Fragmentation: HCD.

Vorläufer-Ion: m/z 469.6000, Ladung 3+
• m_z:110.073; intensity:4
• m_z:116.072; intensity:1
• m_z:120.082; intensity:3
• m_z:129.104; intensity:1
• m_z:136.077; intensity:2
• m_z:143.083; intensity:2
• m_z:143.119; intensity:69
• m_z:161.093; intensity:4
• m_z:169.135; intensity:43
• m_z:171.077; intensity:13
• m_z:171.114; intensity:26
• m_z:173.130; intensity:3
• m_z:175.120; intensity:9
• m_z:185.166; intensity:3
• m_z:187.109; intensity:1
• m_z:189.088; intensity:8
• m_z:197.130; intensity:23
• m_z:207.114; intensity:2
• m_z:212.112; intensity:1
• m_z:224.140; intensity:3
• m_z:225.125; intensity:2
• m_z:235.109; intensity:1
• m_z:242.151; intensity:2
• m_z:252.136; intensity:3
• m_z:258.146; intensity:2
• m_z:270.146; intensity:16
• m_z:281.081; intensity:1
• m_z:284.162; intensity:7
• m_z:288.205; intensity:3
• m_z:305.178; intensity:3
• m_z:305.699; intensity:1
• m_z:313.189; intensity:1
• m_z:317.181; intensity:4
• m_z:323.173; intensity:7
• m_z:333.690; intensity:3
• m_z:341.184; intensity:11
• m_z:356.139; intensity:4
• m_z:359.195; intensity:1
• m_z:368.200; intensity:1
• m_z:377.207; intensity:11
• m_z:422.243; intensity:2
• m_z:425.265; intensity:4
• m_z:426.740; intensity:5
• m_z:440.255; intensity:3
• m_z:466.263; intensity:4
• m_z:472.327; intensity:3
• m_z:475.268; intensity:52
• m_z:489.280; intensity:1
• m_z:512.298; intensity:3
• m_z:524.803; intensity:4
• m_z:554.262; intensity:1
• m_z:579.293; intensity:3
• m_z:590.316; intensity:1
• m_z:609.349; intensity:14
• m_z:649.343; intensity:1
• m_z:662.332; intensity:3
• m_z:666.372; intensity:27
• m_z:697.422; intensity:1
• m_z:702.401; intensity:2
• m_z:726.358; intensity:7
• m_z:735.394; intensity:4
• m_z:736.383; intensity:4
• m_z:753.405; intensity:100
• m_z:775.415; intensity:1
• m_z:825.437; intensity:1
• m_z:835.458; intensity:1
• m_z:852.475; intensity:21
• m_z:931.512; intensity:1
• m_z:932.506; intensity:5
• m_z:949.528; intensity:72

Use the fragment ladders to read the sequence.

The precursor ion at m/z 469.6000 carries charge 3+, so its neutral mass is 1405.778 Da.

Stepping through the y ions from the C-terminus, beginning from water plus a proton (19.018):
y1 175.120: +156.102 = R
y2 288.205: +113.085 = L/I
y3 425.265: +137.060 = H
y4 512.298: +87.033 = S
y5 609.349: +97.051 = P
y6 666.372: +57.023 = G
y7 753.405: +87.033 = S
y8 852.475: +99.070 = V
y9 949.528: +97.053 = P
Last y -> MH+ (whole peptide): 457.26 = unidentified residues

The b ions, taken from the N-terminus, build up from a proton (1.007):
b2 171.114: +170.107 = a gap (could be A + V, or G + L/I, in either order)
b3 258.146: +87.032 = S
b4 359.195: +101.049 = T

From b 359.195, y 949.528 and the neutral mass: 99.07 = V

These steps get as far as <170.107>STVPVSGPSHLR, leaving the gaps open. L stands for leucine or isoleucine, which have the same mass.

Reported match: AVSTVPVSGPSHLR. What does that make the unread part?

- AV: calculated 170.106, observed 170.107
Peptide mass: 1405.768 Da (calculated).

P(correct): 0.99
Peak annotations: 175.120 [y1], 288.205 [y2], 425.265 [y3], 512.298 [y4], 609.349 [y5], 305.178 [y5^2+], 666.372 [y6], 333.690 [y6^2+], 753.405 [y7], 377.207 [y7^2+], 852.475 [y8], 426.740 [y8^2+], 949.528 [y9], 475.268 [y9^2+], 524.803 [y10^2+], 171.114 [b2], 258.146 [b3], 359.195 [b4], 649.343 [y6-17], 735.394 [y7-18], 736.383 [y7-17], 368.200 [y7-18^2+], 931.512 [y9-18], 932.506 [y9-17], 466.263 [y9-18^2+], 341.184 [b4-18], 440.255 [b5-18], 143.119 [a2], 161.093 [internal-ST-28], 169.135 [internal-VP-28], 171.077 [internal-ST-18], 187.109 [internal-VS], 189.088 [internal-ST], 197.130 [internal-VP], 284.162 [internal-PVS], 110.073 [imm. H]